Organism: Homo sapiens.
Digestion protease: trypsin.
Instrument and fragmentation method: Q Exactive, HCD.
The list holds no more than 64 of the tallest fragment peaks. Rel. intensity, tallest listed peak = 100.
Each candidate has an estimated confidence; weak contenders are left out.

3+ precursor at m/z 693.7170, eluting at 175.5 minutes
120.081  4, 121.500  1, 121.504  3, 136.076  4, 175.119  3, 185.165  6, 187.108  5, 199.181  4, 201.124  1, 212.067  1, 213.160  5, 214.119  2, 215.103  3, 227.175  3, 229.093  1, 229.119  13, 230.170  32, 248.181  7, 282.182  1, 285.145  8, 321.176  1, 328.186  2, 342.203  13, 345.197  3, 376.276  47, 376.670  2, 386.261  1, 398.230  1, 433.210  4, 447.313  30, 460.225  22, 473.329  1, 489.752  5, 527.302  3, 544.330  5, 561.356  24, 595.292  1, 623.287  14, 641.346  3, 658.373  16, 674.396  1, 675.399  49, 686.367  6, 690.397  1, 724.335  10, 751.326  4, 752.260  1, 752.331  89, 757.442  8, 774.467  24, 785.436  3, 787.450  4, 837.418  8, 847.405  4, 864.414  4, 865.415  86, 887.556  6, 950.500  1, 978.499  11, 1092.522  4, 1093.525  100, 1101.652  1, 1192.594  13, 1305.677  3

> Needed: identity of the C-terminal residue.
K, lysine.

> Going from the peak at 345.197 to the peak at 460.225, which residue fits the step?
With a residue mass of 115.027, aspartate (D) matches the gap of 115.028.

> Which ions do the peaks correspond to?
136.076 = Imm-Y, 185.165 = int. VL-CO, 187.108 = int. DV-CO, 199.181 = int. LI-CO, 201.124 = int. ID-CO, 213.160 = int. VL, 214.119 = int. VN, 215.103 = int. DV, 227.175 = int. LI, 229.093 = int. NN, 229.119 = int. ID, 230.170 = whole tag, 328.186 = int. IDV, 342.203 = int. LID, 345.197 = b1, 376.276 = y1, 447.313 = y2, 460.225 = b2, 544.330 = y3-NH3, 561.356 = y3, 595.292 = a3, 623.287 = b3, 658.373 = y4-NH3, 675.399 = y4, 724.335 = a4, 752.331 = b4, 757.442 = y5-NH3, 774.467 = y5, 837.418 = a5, 847.405 = b5-H2O, 865.415 = b5, 887.556 = y6, 950.500 = a6, 978.499 = b6, 1093.525 = b7, 1101.652 = y8, 1192.594 = b8, 1305.677 = b9

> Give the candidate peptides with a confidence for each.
{"[TMT6plex]-DDYELIDVLVNNAK[TMT6plex]": "confident"}